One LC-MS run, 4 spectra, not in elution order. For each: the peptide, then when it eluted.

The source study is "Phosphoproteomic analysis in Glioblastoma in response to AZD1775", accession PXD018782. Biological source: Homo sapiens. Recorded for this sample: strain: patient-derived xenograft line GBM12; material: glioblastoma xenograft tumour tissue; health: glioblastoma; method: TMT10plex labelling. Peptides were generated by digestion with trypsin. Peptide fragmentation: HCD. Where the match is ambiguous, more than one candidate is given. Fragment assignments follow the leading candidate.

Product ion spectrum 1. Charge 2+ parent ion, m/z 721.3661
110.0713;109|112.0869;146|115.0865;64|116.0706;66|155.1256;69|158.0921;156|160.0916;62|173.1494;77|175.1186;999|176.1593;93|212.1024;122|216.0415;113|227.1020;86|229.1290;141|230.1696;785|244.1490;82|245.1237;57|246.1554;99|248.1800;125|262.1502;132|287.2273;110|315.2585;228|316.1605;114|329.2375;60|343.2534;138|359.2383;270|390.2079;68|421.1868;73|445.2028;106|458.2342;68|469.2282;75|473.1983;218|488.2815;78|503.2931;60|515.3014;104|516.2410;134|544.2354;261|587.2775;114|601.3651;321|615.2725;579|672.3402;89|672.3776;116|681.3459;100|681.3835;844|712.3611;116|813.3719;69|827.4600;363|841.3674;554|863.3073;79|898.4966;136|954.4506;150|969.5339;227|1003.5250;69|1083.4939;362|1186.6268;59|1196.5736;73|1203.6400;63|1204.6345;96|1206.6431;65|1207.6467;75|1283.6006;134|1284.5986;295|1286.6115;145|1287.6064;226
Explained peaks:
175.1186 y1
246.1554 y2
359.2383 y3
488.2815 y4
601.3651 y5
827.4600 y7
898.4966 y8
969.5339 y9
473.1983 b1
544.2354 b2
615.2725 b3
841.3674 b5
954.4506 b6
1083.4939 b7
1196.5736 b8
158.0921 y1-NH3
229.1290 y2-NH3
445.2028 a1
516.2410 a2
587.2775 a3
813.3719 a5
672.3776 precursor-H3PO4(2+)
712.3611 precursor-H2O(2+)
227.1020 PE internal
469.2282 PELE internal
112.0869 immonium R-NH3
216.0415 immonium Y(ph)
230.1696 cleaved tag
Likeliest peptide: (tmt)-Y(ph)AAPELEIAR
Assignment confidence: confident
RT (min): 55.9

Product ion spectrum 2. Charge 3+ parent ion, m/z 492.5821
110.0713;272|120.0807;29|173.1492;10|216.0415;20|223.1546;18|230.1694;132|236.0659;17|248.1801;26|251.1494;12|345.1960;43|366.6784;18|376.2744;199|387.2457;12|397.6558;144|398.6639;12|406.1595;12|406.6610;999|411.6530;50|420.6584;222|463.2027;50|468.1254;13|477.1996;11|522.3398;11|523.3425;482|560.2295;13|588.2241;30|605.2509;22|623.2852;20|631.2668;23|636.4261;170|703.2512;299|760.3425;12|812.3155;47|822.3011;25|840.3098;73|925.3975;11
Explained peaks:
376.2744 y1
523.3425 y2
636.4261 y3
387.2457 y4(2+)
345.1960 b1
588.2241 b2
703.2512 b3
840.3098 b4
420.6584 b4(2+)
477.1996 b5(2+)
822.3011 b4-H2O
411.6530 b4-H2O(2+)
560.2295 a2
812.3155 a4
223.1546 HL-CO internal
251.1494 HL internal
110.0713 immonium H
120.0807 immonium F
216.0415 immonium Y(ph)
230.1694 cleaved tag
Likeliest peptide: (tmt)-DY(ph)DHLFK(tmt)
Assignment confidence: confident
RT (min): 52.5

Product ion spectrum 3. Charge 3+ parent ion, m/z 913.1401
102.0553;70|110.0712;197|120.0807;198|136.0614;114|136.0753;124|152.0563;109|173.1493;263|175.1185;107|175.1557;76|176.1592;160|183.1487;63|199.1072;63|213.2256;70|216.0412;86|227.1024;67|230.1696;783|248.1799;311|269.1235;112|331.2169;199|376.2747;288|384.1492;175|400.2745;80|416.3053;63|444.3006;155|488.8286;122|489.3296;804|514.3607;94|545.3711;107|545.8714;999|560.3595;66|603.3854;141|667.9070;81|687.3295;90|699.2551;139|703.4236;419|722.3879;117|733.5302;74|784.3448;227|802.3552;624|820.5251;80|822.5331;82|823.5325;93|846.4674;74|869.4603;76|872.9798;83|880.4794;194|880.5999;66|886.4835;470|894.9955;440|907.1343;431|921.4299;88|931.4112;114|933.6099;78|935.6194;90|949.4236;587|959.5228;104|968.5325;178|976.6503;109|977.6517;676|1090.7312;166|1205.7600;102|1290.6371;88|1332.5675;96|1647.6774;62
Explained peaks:
376.2747 y1
733.5302 y2
880.5999 y3
977.6517 y4
489.3296 y4(2+)
1090.7312 y5
545.8714 y5(2+)
1205.7600 y6
603.3854 y6(2+)
667.9070 y7(2+)
703.4236 y8(2+)
846.4674 y11(2+)
894.9955 y12(2+)
968.5325 y13(2+)
331.2169 b1
444.3006 b2
687.3295 b3
802.3552 b4
949.4236 b5
1332.5675 b9
1647.6774 b12
886.4835 y12-NH3(2+)
959.5228 y13-H2O(2+)
784.3448 b4-H2O
931.4112 b5-H2O
416.3053 a2
921.4299 a5
880.4794 precursor-H3PO4(3+)
907.1343 precursor-H2O(3+)
269.1235 PGN internal
384.1492 PGND internal
102.0553 immonium E
120.0807 immonium F
136.0753 immonium Y
216.0412 immonium Y(ph)
230.1696 cleaved tag
Likeliest peptide: (tmt)-TLY(ph)DFPGNDAEDLPFK(tmt)K(tmt)
Assignment confidence: confident
RT (min): 81.6

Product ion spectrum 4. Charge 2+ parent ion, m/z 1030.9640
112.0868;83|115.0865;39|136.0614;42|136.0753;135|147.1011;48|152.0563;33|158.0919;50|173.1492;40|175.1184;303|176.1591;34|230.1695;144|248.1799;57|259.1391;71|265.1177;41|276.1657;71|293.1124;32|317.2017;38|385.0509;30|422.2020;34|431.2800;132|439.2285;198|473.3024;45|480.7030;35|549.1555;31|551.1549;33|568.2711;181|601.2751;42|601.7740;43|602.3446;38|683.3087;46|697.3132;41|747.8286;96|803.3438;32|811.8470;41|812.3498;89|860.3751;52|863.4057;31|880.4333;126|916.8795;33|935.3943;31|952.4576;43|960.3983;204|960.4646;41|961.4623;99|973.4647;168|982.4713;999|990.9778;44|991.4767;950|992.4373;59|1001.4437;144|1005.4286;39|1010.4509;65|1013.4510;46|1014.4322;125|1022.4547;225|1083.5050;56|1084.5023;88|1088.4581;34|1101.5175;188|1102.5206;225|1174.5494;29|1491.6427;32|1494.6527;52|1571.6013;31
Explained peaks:
175.1184 y1
276.1657 y2
439.2285 y3
568.2711 y4
697.3132 y5
860.3751 y6
973.4647 y7
1101.5175 y8
317.2017 b1
473.3024 b2
602.3446 b3
960.3983 b5
1088.4581 b6
601.2751 b7(2+)
811.8470 b10(2+)
158.0919 y1-NH3
259.1391 y2-NH3
422.2020 y3-NH3
1083.5050 y8-H2O
1571.6013 y11-NH3
935.3943 b12-NH3(2+)
1022.4547 precursor-NH3(2+)
112.0868 immonium R-NH3
136.0753 immonium Y
230.1695 cleaved tag
601.7740 b7(2+) 13C
1102.5206 y8 13C
Likeliest peptide: (tmt)-SREY(ph)DQLYEEYTR
Assignment confidence: confident
RT (min): 54.5